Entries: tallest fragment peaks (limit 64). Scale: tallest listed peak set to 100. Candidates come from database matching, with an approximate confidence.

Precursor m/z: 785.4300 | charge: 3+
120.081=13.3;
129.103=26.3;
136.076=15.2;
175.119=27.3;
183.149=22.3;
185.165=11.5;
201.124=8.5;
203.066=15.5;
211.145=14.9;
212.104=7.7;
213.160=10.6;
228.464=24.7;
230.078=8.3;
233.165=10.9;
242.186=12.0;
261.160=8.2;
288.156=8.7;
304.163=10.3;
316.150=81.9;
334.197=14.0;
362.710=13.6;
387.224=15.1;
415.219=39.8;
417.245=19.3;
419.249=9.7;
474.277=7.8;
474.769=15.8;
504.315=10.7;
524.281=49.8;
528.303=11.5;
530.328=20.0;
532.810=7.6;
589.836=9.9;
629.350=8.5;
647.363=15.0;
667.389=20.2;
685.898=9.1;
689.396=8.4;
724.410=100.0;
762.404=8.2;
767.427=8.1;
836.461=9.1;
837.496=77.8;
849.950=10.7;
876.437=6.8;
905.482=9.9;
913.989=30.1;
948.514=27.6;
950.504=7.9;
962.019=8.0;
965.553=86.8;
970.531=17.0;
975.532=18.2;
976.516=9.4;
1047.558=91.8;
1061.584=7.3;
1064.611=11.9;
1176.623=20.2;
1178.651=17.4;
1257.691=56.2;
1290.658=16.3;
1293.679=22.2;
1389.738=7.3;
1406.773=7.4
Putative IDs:
1. SDLVLKEYLDNVQLGHILER 0.99
Modifications: none
Molecular formula: C105H172N28O33
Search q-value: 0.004
Neutral mass: 2353.268 Da
Cleavage: one end was not made by the enzyme
Order not shown by the fragments: S1-D2, E7-Y8
Annotation: 136.076 immonium Y, 175.119 y1, 185.165 int(LV-CO), 203.066 b2, 213.160 int(LV), 230.078 int(DN), 242.186 int(LK), 288.156 a3, 304.163 y2, 316.150 b3, 334.197 y5^2, 362.710 y6^2, 387.224 a4, 415.219 b4, 417.245 y3, 419.249 y7^2, 474.277 y8-H2O^2, 474.769 y8-NH3^2, 528.303 b5, 530.328 y4, 532.810 y9^2, 589.836 y10^2, 667.389 y5, 724.410 y6, 767.427 b7-H2O, 837.496 y7, 849.950 y14^2, 905.482 y15-NH3^2, 913.989 y15^2, 948.514 b8, 962.019 y16-NH3^2, 965.553 y8, 970.531 y16^2, 1061.584 b9, 1064.611 y9, 1176.623 b10, 1178.651 y10, 1290.658 b11, 1293.679 y11, 1389.738 b12, 1406.773 y12

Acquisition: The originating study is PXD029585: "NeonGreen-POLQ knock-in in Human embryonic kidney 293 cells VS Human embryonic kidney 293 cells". The sample is from Homo sapiens. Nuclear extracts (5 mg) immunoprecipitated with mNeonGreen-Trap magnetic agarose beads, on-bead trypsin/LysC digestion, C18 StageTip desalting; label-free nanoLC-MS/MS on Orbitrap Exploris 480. The sample: strain: HEK-293T; material: nuclear extract; extract: mNeonGreen-Trap immunoprecipitation. Protease used: trypsin. MS/MS on Orbitrap Exploris 480, fragmentation by HCD.